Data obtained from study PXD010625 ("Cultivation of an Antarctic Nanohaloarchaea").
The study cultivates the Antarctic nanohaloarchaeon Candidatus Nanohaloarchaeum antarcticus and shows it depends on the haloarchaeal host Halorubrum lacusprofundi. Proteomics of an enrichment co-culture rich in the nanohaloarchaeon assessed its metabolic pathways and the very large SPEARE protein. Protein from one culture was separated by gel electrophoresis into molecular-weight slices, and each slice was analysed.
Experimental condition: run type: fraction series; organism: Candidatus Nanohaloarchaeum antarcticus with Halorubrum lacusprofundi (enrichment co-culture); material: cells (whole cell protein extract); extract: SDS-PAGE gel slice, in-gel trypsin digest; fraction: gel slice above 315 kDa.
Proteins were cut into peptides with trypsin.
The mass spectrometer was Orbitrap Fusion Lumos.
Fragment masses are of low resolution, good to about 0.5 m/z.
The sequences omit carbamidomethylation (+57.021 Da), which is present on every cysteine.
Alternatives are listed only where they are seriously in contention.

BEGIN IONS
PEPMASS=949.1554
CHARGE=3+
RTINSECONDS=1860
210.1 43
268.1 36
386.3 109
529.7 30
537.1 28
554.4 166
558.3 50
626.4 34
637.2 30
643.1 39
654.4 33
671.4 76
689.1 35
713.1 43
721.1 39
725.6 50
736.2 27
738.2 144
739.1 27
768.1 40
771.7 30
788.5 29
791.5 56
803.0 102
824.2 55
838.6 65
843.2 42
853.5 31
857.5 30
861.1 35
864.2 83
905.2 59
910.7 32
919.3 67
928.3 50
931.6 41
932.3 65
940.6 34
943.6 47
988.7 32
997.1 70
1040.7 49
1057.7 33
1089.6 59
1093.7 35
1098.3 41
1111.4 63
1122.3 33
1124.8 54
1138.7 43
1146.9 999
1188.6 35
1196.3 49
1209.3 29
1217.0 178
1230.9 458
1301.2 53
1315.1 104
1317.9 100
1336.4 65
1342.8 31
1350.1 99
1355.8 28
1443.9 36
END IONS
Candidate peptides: {"LVAGDFEREGNLTTGIYRPSDPAPAAK": "high"}
Modifications: none
Formula: C125H197N35O41
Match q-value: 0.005
Residues the ladder does not order: L1-F6, E7-N11, L12-T13, G15-R18, P19-D21, P22-A23, P24-A25
Explained peaks:
mz,ion
386.3,y4
554.4,y6
853.5,y9
1342.8,y13
1443.9,y14
1122.3,y21(2+)
1188.6,b11
997.1,b18(2+)
1146.9,b21(2+)
1230.9,b23(2+)
1315.1,b25(2+)
1350.1,b26(2+)